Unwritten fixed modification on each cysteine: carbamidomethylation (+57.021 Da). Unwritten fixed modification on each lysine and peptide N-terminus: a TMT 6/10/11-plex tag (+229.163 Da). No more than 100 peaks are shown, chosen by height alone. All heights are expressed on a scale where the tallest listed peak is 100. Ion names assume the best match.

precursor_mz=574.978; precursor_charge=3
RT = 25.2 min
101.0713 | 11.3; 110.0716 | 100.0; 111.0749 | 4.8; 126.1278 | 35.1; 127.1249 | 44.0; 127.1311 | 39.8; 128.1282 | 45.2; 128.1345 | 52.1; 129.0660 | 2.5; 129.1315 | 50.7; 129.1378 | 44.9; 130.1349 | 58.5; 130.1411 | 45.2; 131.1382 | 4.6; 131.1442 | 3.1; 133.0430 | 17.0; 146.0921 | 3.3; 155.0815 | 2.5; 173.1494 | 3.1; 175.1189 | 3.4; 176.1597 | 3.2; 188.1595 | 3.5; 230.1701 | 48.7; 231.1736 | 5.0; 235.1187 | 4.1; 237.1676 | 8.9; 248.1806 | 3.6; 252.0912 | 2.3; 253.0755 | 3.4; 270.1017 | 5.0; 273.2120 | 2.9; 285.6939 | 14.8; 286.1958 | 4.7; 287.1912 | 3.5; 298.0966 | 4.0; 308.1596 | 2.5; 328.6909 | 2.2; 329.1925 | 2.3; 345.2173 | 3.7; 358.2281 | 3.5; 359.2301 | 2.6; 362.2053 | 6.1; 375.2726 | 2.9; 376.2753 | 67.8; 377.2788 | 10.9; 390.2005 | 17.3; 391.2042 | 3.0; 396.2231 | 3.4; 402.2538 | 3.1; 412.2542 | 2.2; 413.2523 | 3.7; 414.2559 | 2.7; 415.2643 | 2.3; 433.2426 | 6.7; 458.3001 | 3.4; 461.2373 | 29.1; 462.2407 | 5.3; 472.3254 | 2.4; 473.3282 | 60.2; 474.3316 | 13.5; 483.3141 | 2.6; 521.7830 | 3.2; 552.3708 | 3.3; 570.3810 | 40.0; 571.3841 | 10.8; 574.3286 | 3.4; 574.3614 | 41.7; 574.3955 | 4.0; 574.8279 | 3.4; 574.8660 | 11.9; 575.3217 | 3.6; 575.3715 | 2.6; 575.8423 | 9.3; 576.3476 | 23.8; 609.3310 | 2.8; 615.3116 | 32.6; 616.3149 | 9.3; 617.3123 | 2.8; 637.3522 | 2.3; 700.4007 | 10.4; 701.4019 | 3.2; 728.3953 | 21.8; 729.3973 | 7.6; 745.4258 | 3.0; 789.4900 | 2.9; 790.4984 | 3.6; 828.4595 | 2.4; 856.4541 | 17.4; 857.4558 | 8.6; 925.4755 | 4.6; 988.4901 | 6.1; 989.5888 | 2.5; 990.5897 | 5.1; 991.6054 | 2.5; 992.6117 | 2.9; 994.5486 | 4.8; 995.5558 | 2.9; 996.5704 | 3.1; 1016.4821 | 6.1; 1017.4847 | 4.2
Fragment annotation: 376.28 = y1, 473.33 = y2, 237.17 = y2++, 570.38 = y3, 285.69 = y3++, 390.20 = b1, 461.24 = b2, 615.31 = b4, 728.40 = b5, 856.45 = b6, 1016.48 = b7, 552.37 = y3-H2O, 362.21 = a1, 433.24 = a2, 700.40 = a5, 828.46 = a6, 988.49 = a7, 155.08 = internal PG, 235.12 = internal HP, 270.10 = internal CH-CO, 298.10 = internal CH, 396.22 = internal PGLQ, 101.07 = Q immonium, 110.07 = H immonium, 133.04 = C(cam) immonium, 230.17 = cleaved tag, 126.13 = reporter, 127.12 = reporter, 127.13 = reporter, 128.13 = reporter, 128.13 = reporter, 129.13 = reporter, 129.14 = reporter, 130.13 = reporter, 130.14 = reporter, 131.14 = reporter, 131.14 = reporter, 111.07 = H immonium isotope, 231.17 = cleaved tag isotope, 286.20 = y3++ isotope, 377.28 = y1 isotope, 391.20 = b1 isotope, 462.24 = b2 isotope, 474.33 = y2 isotope, 571.38 = y3 isotope, 616.31 = b4 isotope, 617.31 = b4 2nd isotope, 701.40 = a5 isotope, 729.40 = b5 isotope, 857.46 = b6 isotope, 1017.48 = b7 isotope
Rank 1: CAPGLQCHPPK - 99%
Modifications: only the fixed ones | Calculated mass: 1721.9111 Da | Share of listed intensity explained: 82% | Backbone bonds with an ion: 9 of 10 | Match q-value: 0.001 | From protein: Insulin-like growth factor-binding protein 6 (IGFBP6, P24592) | Residues: 78-88 | Species: Homo sapiens | Termini: one end was not made by the enzyme | Stretches of unproven order: P3-G4

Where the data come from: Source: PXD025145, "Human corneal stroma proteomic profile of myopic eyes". This sample is of Homo sapiens origin. Recorded for this sample: run type: fraction series; material: corneal stroma tissue (surgical lenticule); clinical group: myopia; tmt channels: low myopia (3 pools) and high myopia (3 pools); fraction: fraction 11. The digestion used trypsin. Acquisition details: instrument Q Exactive, fragmentation HCD.